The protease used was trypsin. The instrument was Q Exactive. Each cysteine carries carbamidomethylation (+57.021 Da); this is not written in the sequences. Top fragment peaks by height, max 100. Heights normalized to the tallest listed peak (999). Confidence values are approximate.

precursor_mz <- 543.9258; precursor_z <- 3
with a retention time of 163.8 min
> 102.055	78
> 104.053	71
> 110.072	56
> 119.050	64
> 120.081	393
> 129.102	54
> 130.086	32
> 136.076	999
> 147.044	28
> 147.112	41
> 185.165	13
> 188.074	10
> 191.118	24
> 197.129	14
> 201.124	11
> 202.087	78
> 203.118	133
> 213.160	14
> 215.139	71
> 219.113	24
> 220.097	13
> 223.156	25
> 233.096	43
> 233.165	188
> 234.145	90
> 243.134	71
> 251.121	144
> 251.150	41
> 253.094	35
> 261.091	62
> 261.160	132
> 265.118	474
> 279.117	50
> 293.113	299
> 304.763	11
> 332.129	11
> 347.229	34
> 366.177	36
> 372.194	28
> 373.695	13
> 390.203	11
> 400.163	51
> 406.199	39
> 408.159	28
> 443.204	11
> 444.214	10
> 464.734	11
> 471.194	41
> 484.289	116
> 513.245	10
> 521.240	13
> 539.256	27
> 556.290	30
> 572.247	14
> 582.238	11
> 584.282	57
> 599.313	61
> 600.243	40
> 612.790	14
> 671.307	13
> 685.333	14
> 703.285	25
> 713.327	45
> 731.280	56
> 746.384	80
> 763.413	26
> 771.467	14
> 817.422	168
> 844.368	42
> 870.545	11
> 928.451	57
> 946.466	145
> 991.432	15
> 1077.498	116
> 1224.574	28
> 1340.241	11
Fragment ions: 147.112 y_1, 234.145 y_2, 347.229 y_3, 484.289 y_4, 599.313 y_5, 746.384 y_6, 373.695 y_6(2+), 817.422 y_7, 946.466 y_8, 1077.498 y_9, 539.256 y_9(2+), 1224.574 y_10, 612.790 y_10(2+), 293.113 b_2, 406.199 b_3, 129.102 y_1-H2O, 130.086 y_1-NH3, 928.451 y_8-H2O, 464.734 y_8-H2O(2+), 265.118 a_2, 191.118 int. AF-CO, 201.124 int. IS, 215.139 int. EL-CO, 219.113 int. AF, 223.156 int. HI-CO, 233.096 int. ME-CO, 233.165 int. LF-CO, 243.134 int. EL, 251.121 int. FM-CO, 251.150 int. HI, 253.094 int. DH, 261.091 int. ME, 261.160 int. LF, 279.117 int. FM, 332.129 int. MEA, 366.177 int. DHI, 372.194 int. ELF-H2O, 390.203 int. ELF, 400.163 int. FDH, 408.159 int. FME, 513.245 int. FDHI, 521.240 int. ELFM, 102.055 imm(E), 104.053 imm(M), 110.072 imm(H), 120.081 imm(F), 136.076 imm(Y)
Best hit: YELFMEAFDHISK (prob. 99%)
Molecular formula: C76H108N16O22S
Monoisotopic mass: 1628.7545 Da
Mass error: +0.7 ppm
Share of listed intensity explained: 84%
Bond coverage: 11 of 12
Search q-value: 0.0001